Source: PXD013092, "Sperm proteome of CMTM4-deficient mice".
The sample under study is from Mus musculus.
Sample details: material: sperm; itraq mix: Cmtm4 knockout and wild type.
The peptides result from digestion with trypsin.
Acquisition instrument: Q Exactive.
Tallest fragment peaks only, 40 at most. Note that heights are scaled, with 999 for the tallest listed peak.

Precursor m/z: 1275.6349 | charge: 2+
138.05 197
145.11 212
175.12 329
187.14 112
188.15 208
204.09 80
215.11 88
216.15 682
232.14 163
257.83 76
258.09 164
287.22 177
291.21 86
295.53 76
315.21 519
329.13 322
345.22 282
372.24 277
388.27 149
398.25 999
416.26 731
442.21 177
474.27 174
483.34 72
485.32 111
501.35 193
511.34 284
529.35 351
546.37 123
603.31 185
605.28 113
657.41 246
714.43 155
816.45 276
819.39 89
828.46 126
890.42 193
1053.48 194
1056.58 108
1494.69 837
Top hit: (+144.10)-AVTLQGNLDPC(+57.02)ALYASEEEIGR (confidence 99%)
Calculated mass: 2549.2554 Da; Precursor error: -0.0 ppm; Matched intensity: 85%; Bond coverage: 16 of 21; Protein: Uroporphyrinogen decarboxylase (Urod, P70697); Position in protein: 298-319; Organism: Mus musculus; Observed mass: 2549.255 Da
Annotation: 145.11 = whole tag; 175.12 = y1; 188.15 = a1; 215.11 = y2-17; 216.15 = b1; 232.14 = y2; 258.09 = int. PC(+57.02); 287.22 = a2; 315.21 = b2; 329.13 = int. PC(+57.02)A; 345.22 = y3; 388.27 = a3; 398.25 = b3-18; 416.26 = b3; 442.21 = int. PC(+57.02)AL; 474.27 = y4; 501.35 = a4; 511.34 = b4-18; 529.35 = b4; 603.31 = y5; 605.28 = int. PC(+57.02)ALY; 657.41 = b5; 714.43 = b6; 819.39 = y7; 828.46 = b7; 890.42 = y8; 1053.48 = y9; 1056.58 = b9; 1494.69 = y13